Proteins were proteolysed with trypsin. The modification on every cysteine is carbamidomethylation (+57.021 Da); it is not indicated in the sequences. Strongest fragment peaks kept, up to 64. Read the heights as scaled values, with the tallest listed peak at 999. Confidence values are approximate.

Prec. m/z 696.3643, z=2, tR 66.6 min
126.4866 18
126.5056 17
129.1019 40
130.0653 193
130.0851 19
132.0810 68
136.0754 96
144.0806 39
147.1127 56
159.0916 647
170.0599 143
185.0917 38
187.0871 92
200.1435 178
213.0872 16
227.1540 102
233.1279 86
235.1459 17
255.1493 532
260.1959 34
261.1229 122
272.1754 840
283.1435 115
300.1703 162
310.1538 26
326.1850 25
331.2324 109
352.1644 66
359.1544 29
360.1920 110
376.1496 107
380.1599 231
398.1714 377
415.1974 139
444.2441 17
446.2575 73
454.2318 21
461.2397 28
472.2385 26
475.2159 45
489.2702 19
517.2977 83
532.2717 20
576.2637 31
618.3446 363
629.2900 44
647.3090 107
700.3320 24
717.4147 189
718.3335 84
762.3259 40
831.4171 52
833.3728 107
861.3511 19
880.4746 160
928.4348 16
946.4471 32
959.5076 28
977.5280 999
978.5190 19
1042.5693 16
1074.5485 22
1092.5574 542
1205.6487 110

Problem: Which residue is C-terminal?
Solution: K, lysine.

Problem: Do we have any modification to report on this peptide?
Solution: No, there is none to report.

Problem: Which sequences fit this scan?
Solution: WLDPYVTADALK, probability 0.99

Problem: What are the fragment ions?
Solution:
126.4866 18 unassigned
126.5056 17 unassigned
129.1019 40 y1-H2O
130.0653 193 unassigned
130.0851 19 y1-NH3
132.0810 68 unassigned
136.0754 96 Imm-Y
144.0806 39 unassigned
147.1127 56 y1
159.0916 647 Imm-W
170.0599 143 unassigned
185.0917 38 int. DP-CO
187.0871 92 unassigned
200.1435 178 unassigned
213.0872 16 int. DP
227.1540 102 unassigned
233.1279 86 int. PY-CO
235.1459 17 unassigned
255.1493 532 unassigned
260.1959 34 y2
261.1229 122 int. PY
272.1754 840 a2
283.1435 115 unassigned
300.1703 162 b2
310.1538 26 unassigned
326.1850 25 unassigned
331.2324 109 y3
352.1644 66 unassigned
359.1544 29 int. TADA
360.1920 110 int. PYV
376.1496 107 int. DPY
380.1599 231 unassigned
398.1714 377 unassigned
415.1974 139 b3
444.2441 17 unassigned
446.2575 73 y4
454.2318 21 unassigned
461.2397 28 int. PYVT
472.2385 26 unassigned
475.2159 45 int. DPYV
489.2702 19 y9(2+)
517.2977 83 y5
532.2717 20 unassigned
576.2637 31 unassigned
618.3446 363 y6
629.2900 44 unassigned
647.3090 107 unassigned
700.3320 24 unassigned
717.4147 189 y7
718.3335 84 unassigned
762.3259 40 unassigned
831.4171 52 unassigned
833.3728 107 unassigned
861.3511 19 unassigned
880.4746 160 y8
928.4348 16 unassigned
946.4471 32 unassigned
959.5076 28 unassigned
977.5280 999 y9
978.5190 19 unassigned
1042.5693 16 unassigned
1074.5485 22 y10-H2O
1092.5574 542 y10
1205.6487 110 y11